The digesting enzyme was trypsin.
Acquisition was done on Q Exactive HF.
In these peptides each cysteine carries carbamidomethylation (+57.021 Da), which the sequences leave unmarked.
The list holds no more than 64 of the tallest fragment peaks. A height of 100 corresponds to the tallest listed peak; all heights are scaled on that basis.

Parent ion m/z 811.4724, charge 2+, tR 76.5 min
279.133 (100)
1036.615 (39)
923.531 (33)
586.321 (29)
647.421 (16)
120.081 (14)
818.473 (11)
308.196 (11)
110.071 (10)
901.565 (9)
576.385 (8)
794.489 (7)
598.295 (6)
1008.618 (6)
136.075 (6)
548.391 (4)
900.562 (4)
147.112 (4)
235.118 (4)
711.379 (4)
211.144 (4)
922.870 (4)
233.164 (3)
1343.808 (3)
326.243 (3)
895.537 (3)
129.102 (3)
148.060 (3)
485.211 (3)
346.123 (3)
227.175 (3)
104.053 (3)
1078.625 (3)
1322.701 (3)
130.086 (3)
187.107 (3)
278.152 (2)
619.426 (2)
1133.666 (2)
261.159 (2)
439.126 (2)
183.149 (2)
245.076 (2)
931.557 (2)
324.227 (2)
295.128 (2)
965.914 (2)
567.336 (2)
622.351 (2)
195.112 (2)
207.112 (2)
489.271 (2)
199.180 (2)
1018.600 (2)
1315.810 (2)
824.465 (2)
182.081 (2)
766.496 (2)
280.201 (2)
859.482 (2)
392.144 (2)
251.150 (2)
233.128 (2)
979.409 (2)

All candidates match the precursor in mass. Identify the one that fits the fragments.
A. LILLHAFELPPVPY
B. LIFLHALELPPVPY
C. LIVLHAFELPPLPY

Option C, LIVLHAFELPPLPY.

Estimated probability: 99%
Marked peaks: 279.13 is y2 | 1036.62 is b9 | 923.53 is b8 | 586.32 is y5 | 647.42 is b6 | 120.08 is F immonium | 308.20 is int LPP | 110.07 is H immonium | 576.39 is b5 | 794.49 is b7 | 1008.62 is a9 | 136.08 is Y immonium | 548.39 is a5 | 211.14 is int LP | 1343.81 is b12 | 326.24 is b3 | 895.54 is a8 | 485.21 is int HAFE | 227.18 is b2 | 619.43 is a6 | 1133.67 is b10 | 183.15 is int LP-28 | 567.34 is b10^2 | 195.11 is int PP | 489.27 is y4 | 199.18 is a2 | 1018.60 is b9-18 | 1315.81 is a12 | 182.08 is y1 | 766.50 is a7 | 251.15 is int LH